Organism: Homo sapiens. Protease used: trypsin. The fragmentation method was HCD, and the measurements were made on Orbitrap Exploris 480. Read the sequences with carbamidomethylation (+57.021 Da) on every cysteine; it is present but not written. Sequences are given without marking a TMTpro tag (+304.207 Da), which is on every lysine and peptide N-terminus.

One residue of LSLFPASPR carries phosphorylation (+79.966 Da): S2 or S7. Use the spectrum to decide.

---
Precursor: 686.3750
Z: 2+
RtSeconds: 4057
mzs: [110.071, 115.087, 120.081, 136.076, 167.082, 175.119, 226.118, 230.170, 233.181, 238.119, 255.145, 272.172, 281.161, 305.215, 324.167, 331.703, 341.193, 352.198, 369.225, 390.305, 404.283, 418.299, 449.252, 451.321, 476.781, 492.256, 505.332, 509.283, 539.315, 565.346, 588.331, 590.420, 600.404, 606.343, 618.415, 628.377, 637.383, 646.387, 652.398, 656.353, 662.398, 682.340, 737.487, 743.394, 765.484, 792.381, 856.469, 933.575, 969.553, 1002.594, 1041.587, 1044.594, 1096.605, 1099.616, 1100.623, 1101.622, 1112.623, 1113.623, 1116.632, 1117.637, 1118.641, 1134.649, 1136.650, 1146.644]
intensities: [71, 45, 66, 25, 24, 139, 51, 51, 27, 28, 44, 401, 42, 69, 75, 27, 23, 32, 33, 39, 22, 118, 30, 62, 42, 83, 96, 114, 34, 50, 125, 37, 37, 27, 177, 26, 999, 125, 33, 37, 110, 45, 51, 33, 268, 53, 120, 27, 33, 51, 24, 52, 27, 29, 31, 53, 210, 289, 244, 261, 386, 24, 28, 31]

The modification sits at S7, so the peptide is LSLFPAS[+79.9663]PR. Localization to S7 is in line with b2+ at 505.332, b3+ at 618.415 and b4+ at 765.484; localization to S2 is not.

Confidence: secure, 99%
Peaks accounted for:
120.08: Imm-F
175.12: y1+
255.15: y2-NH3+
272.17: y2+
305.22: tag ion
341.19: y3-H3PO4+
390.31: a1+
418.30: b1+
505.33: b2+
509.28: y5-H3PO4+
590.42: a3+
600.40: b3-H2O+
618.42: b3+
637.38: precursor-H3PO4++
656.35: y6-H3PO4+
737.49: a4+
765.48: b4+
856.47: y8-H3PO4+
933.58: b6+
1002.59: b7-H3PO4+